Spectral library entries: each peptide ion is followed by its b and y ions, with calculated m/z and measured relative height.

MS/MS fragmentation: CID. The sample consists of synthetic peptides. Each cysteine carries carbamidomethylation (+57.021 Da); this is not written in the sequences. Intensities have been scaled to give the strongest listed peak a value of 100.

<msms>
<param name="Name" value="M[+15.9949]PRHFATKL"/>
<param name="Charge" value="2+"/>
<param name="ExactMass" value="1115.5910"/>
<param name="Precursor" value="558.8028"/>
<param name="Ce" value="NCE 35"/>
<peaks>
  <p mz="493.255" intensity="100" assignment="b8(2+)"/>
  <p mz="756.361" intensity="42" assignment="b6"/>
  <p mz="857.409" intensity="39" assignment="b7"/>
  <p mz="429.208" intensity="21" assignment="b7(2+)"/>
  <p mz="685.324" intensity="15" assignment="b5"/>
  <p mz="361.245" intensity="12" assignment="y3"/>
  <p mz="260.197" intensity="11" assignment="y2"/>
  <p mz="538.255" intensity="10" assignment="b4"/>
  <p mz="378.684" intensity="10" assignment="b6(2+)"/>
  <p mz="432.282" intensity="6" assignment="y4"/>
  <p mz="343.166" intensity="5" assignment="b5(2+)"/>
  <p mz="716.409" intensity="4" assignment="y6"/>
  <p mz="579.350" intensity="4" assignment="y5"/>
  <p mz="436.759" intensity="3" assignment="y7(2+)"/>
  <p mz="401.197" intensity="2" assignment="b3"/>
  <p mz="985.504" intensity="1" assignment="b8"/>
  <p mz="872.510" intensity="1" assignment="y7"/>
  <p mz="245.095" intensity="1" assignment="b2"/>
  <p mz="358.708" intensity="1" assignment="y6(2+)"/>
  <p mz="269.631" intensity="1" assignment="b4(2+)"/>
  <p mz="969.563" intensity="1" assignment="y8"/>
</peaks>
</msms>

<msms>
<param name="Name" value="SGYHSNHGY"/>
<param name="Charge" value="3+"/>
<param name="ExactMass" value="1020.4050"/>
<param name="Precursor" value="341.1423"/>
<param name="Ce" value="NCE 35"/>
<peaks>
  <p mz="467.694" intensity="100" assignment="y8(2+)"/>
  <p mz="439.183" intensity="75" assignment="y7(2+)"/>
  <p mz="420.673" intensity="22" assignment="b8(2+)"/>
  <p mz="145.061" intensity="15" assignment="b2"/>
  <p mz="239.103" intensity="11" assignment="y2"/>
  <p mz="392.162" intensity="10" assignment="b7(2+)"/>
  <p mz="357.651" intensity="10" assignment="y6(2+)"/>
  <p mz="577.237" intensity="9" assignment="y5"/>
  <p mz="182.081" intensity="8" assignment="y1"/>
  <p mz="223.095" intensity="8" assignment="b4(2+)"/>
  <p mz="289.122" intensity="3" assignment="y5(2+)"/>
  <p mz="445.183" intensity="3" assignment="b4"/>
  <p mz="376.162" intensity="3" assignment="y3"/>
  <p mz="308.124" intensity="2" assignment="b3"/>
  <p mz="490.204" intensity="2" assignment="y4"/>
  <p mz="714.295" intensity="1" assignment="y6"/>
  <p mz="532.215" intensity="1" assignment="b5"/>
  <p mz="646.258" intensity="1" assignment="b6"/>
</peaks>
</msms>

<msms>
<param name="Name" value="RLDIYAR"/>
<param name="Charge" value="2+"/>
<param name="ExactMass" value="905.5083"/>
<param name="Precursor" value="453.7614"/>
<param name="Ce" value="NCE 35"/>
<peaks>
  <p mz="522.303" intensity="100" assignment="y4"/>
  <p mz="385.219" intensity="85" assignment="b3"/>
  <p mz="732.404" intensity="36" assignment="b6"/>
  <p mz="661.367" intensity="27" assignment="b5"/>
  <p mz="750.414" intensity="23" assignment="y6"/>
  <p mz="175.119" intensity="22" assignment="y1"/>
  <p mz="637.330" intensity="22" assignment="y5"/>
  <p mz="498.303" intensity="15" assignment="b4"/>
  <p mz="270.192" intensity="6" assignment="b2"/>
  <p mz="409.219" intensity="6" assignment="y3"/>
  <p mz="246.156" intensity="2" assignment="y2"/>
  <p mz="249.655" intensity="1" assignment="b4(2+)"/>
  <p mz="375.711" intensity="1" assignment="y6(2+)"/>
</peaks>
</msms>

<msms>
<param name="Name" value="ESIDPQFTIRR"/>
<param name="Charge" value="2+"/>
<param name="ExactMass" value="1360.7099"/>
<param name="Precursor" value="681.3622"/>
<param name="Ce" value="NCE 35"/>
<peaks>
  <p mz="459.269" intensity="100" assignment="y7(2+)"/>
  <p mz="616.841" intensity="5" assignment="y10(2+)"/>
  <p mz="692.420" intensity="1" assignment="y5"/>
  <p mz="410.743" intensity="1" assignment="y6(2+)"/>
  <p mz="1187.605" intensity="1" assignment="b10"/>
  <p mz="917.532" intensity="1" assignment="y7"/>
  <p mz="545.352" intensity="1" assignment="y4"/>
  <p mz="516.783" intensity="1" assignment="y8(2+)"/>
  <p mz="918.420" intensity="1" assignment="b8"/>
  <p mz="445.193" intensity="1" assignment="b4"/>
  <p mz="346.714" intensity="1" assignment="y5(2+)"/>
  <p mz="670.304" intensity="1" assignment="b6"/>
  <p mz="444.304" intensity="1" assignment="y3"/>
  <p mz="820.479" intensity="1" assignment="y6"/>
  <p mz="573.325" intensity="1" assignment="y9(2+)"/>
  <p mz="331.220" intensity="1" assignment="y2"/>
  <p mz="594.306" intensity="1" assignment="b10(2+)"/>
  <p mz="817.373" intensity="1" assignment="b7"/>
  <p mz="217.082" intensity="1" assignment="b2"/>
  <p mz="542.246" intensity="1" assignment="b5"/>
  <p mz="1032.558" intensity="1" assignment="y8"/>
  <p mz="330.166" intensity="1" assignment="b3"/>
  <p mz="1145.643" intensity="1" assignment="y9"/>
  <p mz="1232.675" intensity="1" assignment="y10"/>
  <p mz="1031.504" intensity="1" assignment="b9"/>
</peaks>
</msms>

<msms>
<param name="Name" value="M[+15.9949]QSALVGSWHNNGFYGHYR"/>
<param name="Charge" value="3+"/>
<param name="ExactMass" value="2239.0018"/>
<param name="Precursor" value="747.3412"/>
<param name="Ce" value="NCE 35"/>
<peaks>
  <p mz="939.445" intensity="100" assignment="y16(2+)"/>
  <p mz="903.927" intensity="46" assignment="y15(2+)"/>
  <p mz="725.824" intensity="28" assignment="y11(2+)"/>
  <p mz="769.340" intensity="19" assignment="y12(2+)"/>
  <p mz="695.326" intensity="19" assignment="y5"/>
  <p mz="276.101" intensity="16" assignment="b2"/>
  <p mz="507.233" intensity="15" assignment="y8(2+)"/>
  <p mz="646.323" intensity="15" assignment="b6"/>
  <p mz="790.376" intensity="14" assignment="b8"/>
  <p mz="547.254" intensity="12" assignment="b5"/>
  <p mz="632.784" intensity="12" assignment="y10(2+)"/>
  <p mz="532.263" intensity="11" assignment="y4"/>
  <p mz="703.344" intensity="10" assignment="b7"/>
  <p mz="899.416" intensity="8" assignment="y7"/>
  <p mz="699.815" intensity="8" assignment="b13(2+)"/>
  <p mz="1127.502" intensity="8" assignment="y9"/>
  <p mz="1013.459" intensity="8" assignment="y8"/>
  <p mz="363.133" intensity="8" assignment="b3"/>
  <p mz="976.456" intensity="6" assignment="b9"/>
  <p mz="434.170" intensity="6" assignment="b4"/>
  <p mz="1046.990" intensity="5" assignment="y18(2+)"/>
  <p mz="564.255" intensity="5" assignment="y9(2+)"/>
  <p mz="842.394" intensity="5" assignment="y6"/>
  <p mz="671.304" intensity="5" assignment="b12(2+)"/>
  <p mz="773.349" intensity="4" assignment="b14(2+)"/>
  <p mz="614.282" intensity="4" assignment="b11(2+)"/>
  <p mz="338.182" intensity="3" assignment="y2"/>
  <p mz="557.261" intensity="3" assignment="b10(2+)"/>
  <p mz="475.241" intensity="3" assignment="y3"/>
  <p mz="854.880" intensity="3" assignment="b15(2+)"/>
  <p mz="951.921" intensity="3" assignment="b17(2+)"/>
  <p mz="883.391" intensity="3" assignment="b16(2+)"/>
  <p mz="450.212" intensity="2" assignment="y7(2+)"/>
  <p mz="1264.561" intensity="2" assignment="y10"/>
  <p mz="421.701" intensity="1" assignment="y6(2+)"/>
  <p mz="348.167" intensity="1" assignment="y5(2+)"/>
  <p mz="1113.515" intensity="1" assignment="b10"/>
  <p mz="1398.622" intensity="1" assignment="b13"/>
  <p mz="1450.640" intensity="1" assignment="y11"/>
  <p mz="1341.600" intensity="1" assignment="b12"/>
  <p mz="1227.557" intensity="1" assignment="b11"/>
  <p mz="1594.693" intensity="1" assignment="y13"/>
  <p mz="1693.762" intensity="1" assignment="y14"/>
  <p mz="238.124" intensity="1" assignment="y3(2+)"/>
  <p mz="1537.672" intensity="1" assignment="y12"/>
  <p mz="1708.754" intensity="1" assignment="b15"/>
</peaks>
</msms>